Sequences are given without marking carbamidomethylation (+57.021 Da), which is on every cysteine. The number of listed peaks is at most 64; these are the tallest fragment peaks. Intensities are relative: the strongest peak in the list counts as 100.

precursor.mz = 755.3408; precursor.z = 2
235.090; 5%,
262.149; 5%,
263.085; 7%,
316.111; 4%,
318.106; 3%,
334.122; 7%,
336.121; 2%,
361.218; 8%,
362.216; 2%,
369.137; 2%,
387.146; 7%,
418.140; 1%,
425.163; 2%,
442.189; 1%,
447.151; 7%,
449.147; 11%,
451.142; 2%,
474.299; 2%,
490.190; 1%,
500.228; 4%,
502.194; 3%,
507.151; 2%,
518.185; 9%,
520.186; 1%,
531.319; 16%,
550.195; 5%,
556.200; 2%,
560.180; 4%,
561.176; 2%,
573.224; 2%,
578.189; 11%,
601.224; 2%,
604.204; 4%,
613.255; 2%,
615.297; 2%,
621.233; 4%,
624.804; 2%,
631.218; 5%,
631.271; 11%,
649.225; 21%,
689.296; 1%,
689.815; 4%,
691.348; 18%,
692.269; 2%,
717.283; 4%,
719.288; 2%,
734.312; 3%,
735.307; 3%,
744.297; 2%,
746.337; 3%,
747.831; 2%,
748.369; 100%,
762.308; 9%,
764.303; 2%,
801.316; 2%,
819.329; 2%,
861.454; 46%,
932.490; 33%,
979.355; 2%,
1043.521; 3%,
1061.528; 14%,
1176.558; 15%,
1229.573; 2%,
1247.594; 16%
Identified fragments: y2 +SR = 262.149; y3 +V = 361.218; y4 +L = 474.299; y5 +G = 531.319; y6 +C = 691.348; y7 +G = 748.369; y8 +L = 861.454; y9 +A = 932.490; y10 +E = 1061.528; y11 +D = 1176.558; y12 +A = 1247.594; y13++ +M = 689.815; b2 +MM = 263.085; b3 +A = 334.122; b4 +D = 449.147; b5 +E = 578.189; b6 +A = 649.225; b7 +L = 762.308; b8 +G = 819.329; b9 +C = 979.355; y10-H2O = 1043.521; y12-H2O = 1229.573; y12-H2O++ = 615.297; b3-H2O = 316.111; b5-H2O = 560.180; b6-H2O = 631.218; b7-H2O = 744.297; b8-H2O = 801.316; a2 = 235.090; a5 = 550.195; a6 = 621.233; a7 = 734.312; precursor-H2O++ = 746.337; ADEA internal = 387.146; MADE internal = 447.151
Match: MMADEALGCGLVSR
Match confidence: 0.99
Modifications: only the fixed ones | Elemental formula: C60H104N18O21S3 | Theoretical neutral mass: 1508.6786 Da | Precursor mass error: -7.6 ppm | Cleavages seen: 12 of 13 | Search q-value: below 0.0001

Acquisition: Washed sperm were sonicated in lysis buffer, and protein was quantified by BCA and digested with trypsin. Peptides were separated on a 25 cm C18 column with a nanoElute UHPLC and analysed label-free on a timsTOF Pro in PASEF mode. Experimental condition: organism: Macaca fascicularis; material: sperm. Proteolytic enzyme: trypsin. The mass spectrometer used for acquisition was timsTOF Pro.